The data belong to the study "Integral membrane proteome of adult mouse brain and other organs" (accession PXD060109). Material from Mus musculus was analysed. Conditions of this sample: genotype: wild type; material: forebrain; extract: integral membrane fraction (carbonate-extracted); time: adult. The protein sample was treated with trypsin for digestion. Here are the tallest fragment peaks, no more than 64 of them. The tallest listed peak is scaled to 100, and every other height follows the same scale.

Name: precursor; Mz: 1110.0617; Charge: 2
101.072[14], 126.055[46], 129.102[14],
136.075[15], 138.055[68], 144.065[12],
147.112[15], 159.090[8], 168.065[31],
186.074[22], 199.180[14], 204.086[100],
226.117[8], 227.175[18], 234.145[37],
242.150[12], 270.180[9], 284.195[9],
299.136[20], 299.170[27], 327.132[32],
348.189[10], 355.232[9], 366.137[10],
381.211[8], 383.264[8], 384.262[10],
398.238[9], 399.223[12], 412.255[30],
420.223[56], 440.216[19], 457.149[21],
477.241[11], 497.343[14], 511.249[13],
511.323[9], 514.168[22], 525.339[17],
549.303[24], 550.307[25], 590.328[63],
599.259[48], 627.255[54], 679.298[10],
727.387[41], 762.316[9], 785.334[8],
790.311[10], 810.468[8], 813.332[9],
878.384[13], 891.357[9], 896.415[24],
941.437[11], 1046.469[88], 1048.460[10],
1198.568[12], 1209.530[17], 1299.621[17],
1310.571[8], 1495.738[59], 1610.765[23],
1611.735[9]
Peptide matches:
1. ILQGLVEGVTYPAC[Trioxidation]HGIWSK | 90%
Mods: trioxidation on C14
Molecular formula: C100H155N25O30S
Monoisotopic mass: 2218.1092 Da
Precursor mass error: -0.2 ppm
Explained intensity: 47%
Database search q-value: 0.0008
Residues whose order the peaks leave open: V6-G8, P12-A13, G16-I17
Identified fragments: 1046.469 -> y9 | 590.328 -> y5 | 420.223 -> y3 | 627.255 -> internal-PAC[Trioxidation]HGI | 727.387 -> y6 | 234.145 -> y2 | 412.255 -> b4 | 299.170 -> internal-LQG | 514.168 -> internal-PAC[Trioxidation]HG | 457.149 -> internal-PAC[Trioxidation]H | 227.175 -> b2 | 525.339 -> b5 | 1209.530 -> y10 | 136.075 -> imm(Y) | 147.112 -> y1 | 497.343 -> a5 | 199.180 -> a2 | 129.102 -> y1-H2O | 101.072 -> imm(Q) | 878.384 -> y7 | 399.223 -> internal-GLVE | 384.262 -> a4 | 398.238 -> internal-QGLV | 355.232 -> b3 | 270.180 -> internal-GLV | 1310.571 -> y11 | 159.090 -> imm(W) | 810.468 -> b8